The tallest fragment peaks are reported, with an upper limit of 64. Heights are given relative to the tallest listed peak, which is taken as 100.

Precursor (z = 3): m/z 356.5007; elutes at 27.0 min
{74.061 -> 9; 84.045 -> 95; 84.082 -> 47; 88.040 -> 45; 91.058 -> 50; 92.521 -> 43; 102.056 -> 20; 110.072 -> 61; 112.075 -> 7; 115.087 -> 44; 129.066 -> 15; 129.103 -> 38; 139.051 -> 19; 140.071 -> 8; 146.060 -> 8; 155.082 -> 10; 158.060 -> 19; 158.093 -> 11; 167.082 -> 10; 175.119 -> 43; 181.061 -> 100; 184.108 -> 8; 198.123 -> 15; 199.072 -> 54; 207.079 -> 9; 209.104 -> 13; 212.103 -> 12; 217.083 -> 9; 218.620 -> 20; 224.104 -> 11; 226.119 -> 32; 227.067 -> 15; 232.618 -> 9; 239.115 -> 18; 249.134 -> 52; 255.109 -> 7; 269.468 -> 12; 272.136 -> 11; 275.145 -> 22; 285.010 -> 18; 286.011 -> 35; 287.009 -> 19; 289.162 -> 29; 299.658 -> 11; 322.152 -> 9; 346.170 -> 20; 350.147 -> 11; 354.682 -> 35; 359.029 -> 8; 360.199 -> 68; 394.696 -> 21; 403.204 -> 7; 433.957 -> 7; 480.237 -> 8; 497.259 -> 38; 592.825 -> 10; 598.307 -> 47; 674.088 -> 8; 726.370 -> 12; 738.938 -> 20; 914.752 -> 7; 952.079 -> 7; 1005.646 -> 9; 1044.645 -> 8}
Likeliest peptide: EDPQTHANR
ID confidence: near certain
Modifications: none; Monoisotopic mass: 1066.4792 Da; Error: +1.0 ppm; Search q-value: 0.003; Peptide ends: one end was not made by the enzyme; Stretches of unproven order: E1-D2
Peaks accounted for:
- 175.119: y_1
- 289.162: y_2
- 360.199: y_3
- 497.259: y_4
- 249.134: y_4^2+
- 598.307: y_5
- 299.658: y_5^2+
- 726.370: y_6
- 275.145: y_7^3+
- 158.093: y_1-NH3
- 272.136: y_2-NH3
- 480.237: y_4-NH3
- 354.682: y_6-H2O^2+
- 403.204: y_7-H2O^2+
- 227.067: b_2-H2O
- 102.056: a_1
- 217.083: a_2
- 74.061: Imm-T
- 84.045: Imm-E-H2O
- 88.040: Imm-D
- 110.072: Imm-H

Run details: Conditions of this sample: organism: Schmidingerella; strain: SPMC 176; material: shells; medium: artificial seawater with f/2 medium, fed Heterocapsa triquetra and Isochrysis galbana; extract: proteinase K then trypsin digest. The sample was digested using trypsin. These are HCD spectra acquired on Q Exactive.